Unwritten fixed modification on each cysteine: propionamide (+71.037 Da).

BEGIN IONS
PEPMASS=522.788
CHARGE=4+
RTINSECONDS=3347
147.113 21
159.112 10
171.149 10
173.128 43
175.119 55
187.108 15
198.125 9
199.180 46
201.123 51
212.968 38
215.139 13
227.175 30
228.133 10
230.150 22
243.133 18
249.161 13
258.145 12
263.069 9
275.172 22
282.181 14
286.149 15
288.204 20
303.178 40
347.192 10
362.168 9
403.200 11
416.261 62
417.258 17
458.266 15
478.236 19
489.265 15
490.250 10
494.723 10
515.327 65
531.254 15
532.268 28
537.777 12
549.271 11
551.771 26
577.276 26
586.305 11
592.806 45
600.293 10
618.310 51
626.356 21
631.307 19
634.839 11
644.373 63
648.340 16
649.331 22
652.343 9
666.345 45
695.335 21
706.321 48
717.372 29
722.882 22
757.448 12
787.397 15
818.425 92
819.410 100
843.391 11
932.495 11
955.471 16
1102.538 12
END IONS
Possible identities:
1. TKPM(ox)QDRPTLFLEVIQR (probable)
2. TKPMQDRP(ox)TLFLEVIQR (outside chance)
Too few site-determining ions to place the modification firmly.
Modified residues: oxidation on M4; Calculated monoisotopic mass: 2087.1197 Da; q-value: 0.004; Source protein: 4-hydroxyphenylpyruvate dioxygenase (HPD, Q5EA20); Location: 337-353; Taxon: Bos taurus; Neutral mass: 2087.123 Da; Termini: one end was not made by the enzyme
Fragment ions, assuming the first: y1 at 175.119; y2 at 303.178; y3 at 416.261; y4 at 515.327; y5 at 644.373; y6 at 757.448; b2 at 230.150; b10^2 at 592.806; b11^2 at 666.345; b12^2 at 722.882; b13^2 at 787.397; y2-NH3 at 286.149; y5-H2O at 626.356

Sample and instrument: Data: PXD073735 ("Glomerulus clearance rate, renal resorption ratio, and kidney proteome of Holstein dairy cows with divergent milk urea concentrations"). The sample was obtained from Bos taurus. Sample details: strain: German Holstein; material: kidney cortex and medulla; medium: total mixed ration, 15% crude protein. Proteins were proteolysed with trypsin. Instrument for these spectra: Q Exactive HF.